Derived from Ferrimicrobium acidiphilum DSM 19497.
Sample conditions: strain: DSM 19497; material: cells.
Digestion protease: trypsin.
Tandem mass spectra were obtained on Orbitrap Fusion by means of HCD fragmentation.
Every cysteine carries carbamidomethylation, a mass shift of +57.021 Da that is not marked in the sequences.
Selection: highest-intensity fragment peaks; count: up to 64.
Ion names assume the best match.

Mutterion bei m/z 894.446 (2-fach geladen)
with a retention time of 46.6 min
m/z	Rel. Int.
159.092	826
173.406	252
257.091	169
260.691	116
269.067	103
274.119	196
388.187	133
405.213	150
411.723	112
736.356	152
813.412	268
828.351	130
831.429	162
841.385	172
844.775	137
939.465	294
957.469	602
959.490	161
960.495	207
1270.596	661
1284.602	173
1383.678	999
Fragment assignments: {"1383.678": "b13", "159.092": "W immonium", "1270.596": "b12", "957.469": "b9", "939.465": "b9-18", "813.412": "b7", "274.119": "internal-WS", "831.429": "y7", "405.213": "y3"}
Peptide: VPPENLYGSPSEIWSL
Probability correct: 0.80
Competing matches: -
Measured neutral mass: 1786.877 Da